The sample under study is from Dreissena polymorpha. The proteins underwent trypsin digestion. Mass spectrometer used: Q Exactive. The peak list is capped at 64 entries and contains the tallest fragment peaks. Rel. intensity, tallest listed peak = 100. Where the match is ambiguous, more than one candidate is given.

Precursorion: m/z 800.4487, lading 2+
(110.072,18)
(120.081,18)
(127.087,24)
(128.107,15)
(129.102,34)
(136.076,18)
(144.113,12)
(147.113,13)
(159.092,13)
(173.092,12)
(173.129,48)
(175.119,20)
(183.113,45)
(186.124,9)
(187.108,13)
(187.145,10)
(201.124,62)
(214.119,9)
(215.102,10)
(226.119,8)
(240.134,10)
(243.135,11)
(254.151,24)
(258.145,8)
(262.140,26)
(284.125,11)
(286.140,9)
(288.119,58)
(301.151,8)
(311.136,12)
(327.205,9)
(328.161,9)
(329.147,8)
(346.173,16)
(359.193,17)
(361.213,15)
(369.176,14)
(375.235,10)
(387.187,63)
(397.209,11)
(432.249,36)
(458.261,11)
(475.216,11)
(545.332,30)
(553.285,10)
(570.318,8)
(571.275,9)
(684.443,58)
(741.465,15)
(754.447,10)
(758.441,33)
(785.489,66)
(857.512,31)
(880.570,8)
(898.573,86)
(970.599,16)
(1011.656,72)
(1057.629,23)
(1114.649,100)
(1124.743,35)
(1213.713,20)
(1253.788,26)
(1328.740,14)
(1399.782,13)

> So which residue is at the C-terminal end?
K = lysine.

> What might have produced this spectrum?
VTADVGSLVNVLAVDK
Probability correct: 99%
Competing matches: none found

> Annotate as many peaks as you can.
y1 = 147.113, y2 = 262.140, y3 = 361.213, y4 = 432.249, y5 = 545.332, y7 = 758.441, y8 = 857.512, y9 = 970.599, y10 = 1057.629, y11 = 1114.649, y12 = 1213.713, y13 = 1328.740, y14 = 1399.782, b2 = 201.124, b4 = 387.187, y1-H2O = 129.102, b2-H2O = 183.113, b3-H2O = 254.151, b4-H2O = 369.176, a2 = 173.129, a4 = 359.193, TA internal = 173.092, VN-CO internal = 186.124, DV-CO internal = 187.108, VN internal = 214.119, DV internal = 215.102, GSL-H2O internal = 240.134, GSL internal = 258.145, ADV internal = 286.140, TAD internal = 288.119, LVN internal = 327.205